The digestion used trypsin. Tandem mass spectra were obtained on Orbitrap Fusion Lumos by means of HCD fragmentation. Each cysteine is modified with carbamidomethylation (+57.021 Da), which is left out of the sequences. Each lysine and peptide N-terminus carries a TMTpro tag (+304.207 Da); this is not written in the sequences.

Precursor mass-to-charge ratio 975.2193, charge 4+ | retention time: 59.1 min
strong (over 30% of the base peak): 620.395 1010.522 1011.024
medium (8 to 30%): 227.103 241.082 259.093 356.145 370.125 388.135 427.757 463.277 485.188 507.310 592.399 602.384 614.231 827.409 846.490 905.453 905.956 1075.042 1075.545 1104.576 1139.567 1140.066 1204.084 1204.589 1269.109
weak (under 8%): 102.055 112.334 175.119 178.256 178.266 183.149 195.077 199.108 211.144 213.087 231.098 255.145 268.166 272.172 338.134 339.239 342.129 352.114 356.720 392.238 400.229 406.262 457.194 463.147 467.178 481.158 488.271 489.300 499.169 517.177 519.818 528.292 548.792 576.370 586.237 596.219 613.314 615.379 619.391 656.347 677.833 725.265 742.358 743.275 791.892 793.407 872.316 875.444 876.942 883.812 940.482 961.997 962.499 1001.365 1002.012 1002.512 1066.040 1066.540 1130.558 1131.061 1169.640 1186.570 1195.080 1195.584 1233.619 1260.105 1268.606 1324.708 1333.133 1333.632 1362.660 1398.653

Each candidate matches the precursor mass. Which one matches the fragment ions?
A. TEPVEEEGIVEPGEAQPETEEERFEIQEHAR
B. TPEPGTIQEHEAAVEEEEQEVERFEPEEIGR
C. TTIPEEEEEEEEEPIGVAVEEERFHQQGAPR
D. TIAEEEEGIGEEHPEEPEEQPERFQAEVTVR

Best fit: C
Match counts for b and y ions: 2 for A, 2 for B, 29 for C and 2 for D.

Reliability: very high, 99%
What each peak is:
y1	175.119
y2	272.172
y4	400.229
y5	528.292
y6	656.347
y7	793.407
y8	940.482
y9 2+	548.792
y10 2+	613.314
y11 2+	677.833
y12 2+	742.358
y13 2+	791.892
y14 2+	827.409
y15 2+	876.942
y16 2+	905.453
y17 2+	961.997
y18 2+	1010.522
y19 2+	1075.042
y20 2+	1139.567
y21 2+	1204.084
y22 2+	1268.606
y23 2+	1333.133
b1	406.262
b2	507.310
b3	620.395
b5	846.490
b7	1104.576
b8	1233.619
b9	1362.660
y2-NH3	255.145
y18-NH3 2+	1002.012
y19-H2O 2+	1066.040
y19-NH3 2+	1066.540
y20-H2O 2+	1130.558
y20-NH3 2+	1131.061
y21-H2O 2+	1195.080
y21-NH3 2+	1195.584
y22-NH3 2+	1260.105
b2-H2O	489.300
b3-H2O	602.384
a3	592.399
internal IP-CO	183.149
internal PE-CO	199.108
internal IP	211.144
internal PE	227.103
internal EE-CO	231.098
internal EE-H2O	241.082
internal EE	259.093
internal PIG	268.166
internal PEE-H2O	338.134
internal PEE	356.145
internal EEE-H2O	370.125
internal EEE	388.135
internal PEEE	485.188
internal EEEE	517.177
internal PEEEE	614.231
internal PEEEEE	743.275
immonium E	102.055
y16 2+ isotope	905.956
y17 2+ isotope	962.499
y18-NH3 2+ isotope	1002.512
y18 2+ isotope	1011.024
y19 2+ isotope	1075.545
y21 2+ isotope	1204.589
y22 2+ isotope	1269.109
y23 2+ isotope	1333.632